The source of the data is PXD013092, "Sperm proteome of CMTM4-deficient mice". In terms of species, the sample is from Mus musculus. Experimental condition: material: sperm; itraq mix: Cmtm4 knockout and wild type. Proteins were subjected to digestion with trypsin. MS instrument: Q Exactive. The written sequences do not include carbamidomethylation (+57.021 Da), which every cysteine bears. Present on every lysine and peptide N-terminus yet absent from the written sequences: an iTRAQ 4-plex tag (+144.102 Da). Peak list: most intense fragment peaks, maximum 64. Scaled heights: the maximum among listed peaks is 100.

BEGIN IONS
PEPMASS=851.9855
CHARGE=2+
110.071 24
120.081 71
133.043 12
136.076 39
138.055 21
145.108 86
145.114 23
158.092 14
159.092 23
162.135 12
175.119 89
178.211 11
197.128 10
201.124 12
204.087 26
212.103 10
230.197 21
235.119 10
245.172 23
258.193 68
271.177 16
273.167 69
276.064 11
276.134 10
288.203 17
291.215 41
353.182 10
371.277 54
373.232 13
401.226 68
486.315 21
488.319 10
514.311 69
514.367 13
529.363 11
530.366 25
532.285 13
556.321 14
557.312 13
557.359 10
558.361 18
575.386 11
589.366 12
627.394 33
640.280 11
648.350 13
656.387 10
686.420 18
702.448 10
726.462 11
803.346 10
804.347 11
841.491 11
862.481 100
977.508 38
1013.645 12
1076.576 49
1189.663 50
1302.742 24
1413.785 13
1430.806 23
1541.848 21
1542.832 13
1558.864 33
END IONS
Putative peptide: QQLLVDCLTSIIR
Confidence: 99%
Elemental formula: C71[13C]3H131N20[15N]O22S | Monoisotopic mass: 1701.9569 Da | Precursor mass error: -0.3 ppm | Backbone bonds with an ion: 11 of 12
Identified fragments: 862.481 (y7) | 175.119 (y1) | 145.108 (tag ion) | 273.167 (b1) | 514.311 (b3) | 401.226 (b2) | 1189.663 (y10) | 1076.576 (y9) | 977.508 (y8) | 627.394 (b4) | 1302.742 (y11) | 1430.806 (y12) | 245.172 (a1) | 486.315 (a3) | 288.203 (y2) | 271.177 (y2-NH3) | 158.092 (y1-NH3) | 1413.785 (y12-NH3) | 373.232 (a2) | 589.366 (y5) | 201.124 (internal-SI) | 133.043 (imm. C(cam)) | 841.491 (b6) | 276.064 (internal-DC) | 726.462 (b5) | 488.319 (y4) | 702.448 (y6)